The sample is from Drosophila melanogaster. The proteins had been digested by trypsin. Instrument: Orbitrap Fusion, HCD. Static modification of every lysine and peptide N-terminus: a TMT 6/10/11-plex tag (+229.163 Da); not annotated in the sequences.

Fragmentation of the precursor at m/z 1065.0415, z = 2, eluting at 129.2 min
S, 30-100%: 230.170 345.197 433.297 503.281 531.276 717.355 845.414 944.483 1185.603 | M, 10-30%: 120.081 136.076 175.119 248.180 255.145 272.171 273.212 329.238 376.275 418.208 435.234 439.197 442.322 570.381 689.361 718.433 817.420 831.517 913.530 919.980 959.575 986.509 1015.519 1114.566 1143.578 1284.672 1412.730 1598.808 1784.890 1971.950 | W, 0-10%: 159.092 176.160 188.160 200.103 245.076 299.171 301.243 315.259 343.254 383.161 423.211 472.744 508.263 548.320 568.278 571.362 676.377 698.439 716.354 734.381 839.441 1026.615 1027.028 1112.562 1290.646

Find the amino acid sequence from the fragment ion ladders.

The neutral mass of the precursor (m/z 1065.0415, 2+) is 2128.068 Da.

Take water plus a proton (19.018) as the start and read the y series from the C-terminus:
y1 175.119: +156.101 = R
y2 272.171: +97.052 = P
y3 435.234: +163.063 = Y
y4 548.320: +113.086 = L/I
y5 676.377: +128.057 = Q
y6 839.441: +163.064 = Y
y7 986.509: +147.068 = F
y8 1114.566: +128.057 = Q
y9 1185.603: +71.037 = A
y10 1284.672: +99.069 = V
y11 1412.730: +128.058 = Q
y12 1598.808: +186.078 = W
y13 1784.890: +186.082 = W
The last y ion falls 344.19 short of MH+, which corresponds to D with the terminal +229.16

b ladder from the N-terminus, baseline proton = 1.007:
b1 345.197: +344.190 = D with the terminal +229.16
b2 531.276: +186.079 = W
b3 717.355: +186.079 = W
b4 845.414: +128.059 = Q
b5 944.483: +99.069 = V
b6 1015.519: +71.036 = A
b7 1143.578: +128.059 = Q
b8 1290.646: +147.068 = F

Assigned peptide DWWQVAQFYQIYPR, theoretical mass 2128.073 Da. The steps do not tell L from I, so the letters chosen there are not shown by the ladders.

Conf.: 99%
Peaks accounted for:
immonium F: 120.081
immonium Y: 136.076
immonium W: 159.092
y1: 175.119
internal-AQ: 200.103
cleaved tag: 230.170
y2-NH3: 255.145
y2: 272.171
internal-QVA: 299.171
b1: 345.197
y3-NH3: 418.208
y3: 435.234
internal-QFY: 439.197
a2: 503.281
b2: 531.276
y4: 548.320
internal-YQIY: 568.278
y5: 676.377
a3: 689.361
b3: 717.355
a4: 817.420
y6: 839.441
b4: 845.414
b5: 944.483
y7: 986.509
b6: 1015.519
y8: 1114.566
b7: 1143.578
y9: 1185.603
y10: 1284.672
b8: 1290.646
y11: 1412.730
y12: 1598.808
y13: 1784.890